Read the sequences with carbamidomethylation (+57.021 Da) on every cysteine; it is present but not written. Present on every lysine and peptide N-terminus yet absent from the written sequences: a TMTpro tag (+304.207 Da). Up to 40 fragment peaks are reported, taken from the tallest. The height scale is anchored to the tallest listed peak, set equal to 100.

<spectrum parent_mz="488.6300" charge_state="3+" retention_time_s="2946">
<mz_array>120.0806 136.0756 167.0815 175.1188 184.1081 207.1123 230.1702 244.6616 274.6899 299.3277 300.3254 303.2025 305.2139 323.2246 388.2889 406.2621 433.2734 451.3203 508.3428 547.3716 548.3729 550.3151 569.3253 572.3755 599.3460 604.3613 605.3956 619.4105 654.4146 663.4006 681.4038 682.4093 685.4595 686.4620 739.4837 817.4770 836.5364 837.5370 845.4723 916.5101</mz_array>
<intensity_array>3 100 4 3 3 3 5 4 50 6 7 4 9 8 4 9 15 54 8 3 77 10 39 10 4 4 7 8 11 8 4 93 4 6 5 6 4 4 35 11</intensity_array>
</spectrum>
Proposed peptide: TYLYAPK, very strong, 99%
PTMs: only the fixed ones
Calculated monoisotopic mass: 1462.8681 Da
Error: +0.1 ppm
Share of listed intensity explained: 77%
Backbone bonds with an ion: 6 of 6
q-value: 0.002
Protein: Protein O-GlcNAcase (Oga, Q9EQQ9)
Species: Mus musculus
Observed mass: 1462.868 Da
Residues the ladder does not order: none
Peak labels:
y_1 +K 451.3203
y_2 +P 548.3729
y_2(2+) 274.6899
y_3 +A 619.4105
b_1 +T 406.2621
b_2 +Y 569.3253
b_3 +L 682.4093
b_4 +Y 845.4723
b_5 +A 916.5101
a_3 654.4146
a_4 817.4770
imm Y 136.0756
intact tag 305.2139

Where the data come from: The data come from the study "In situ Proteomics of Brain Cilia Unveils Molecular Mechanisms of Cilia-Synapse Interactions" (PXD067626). The biological source of the sample is Mus musculus. Recorded for this sample: extract: streptavidin-enriched biotinylated proteins; fraction: fraction 9. The peptides come from proteins digested with trypsin. Fragmented using HCD.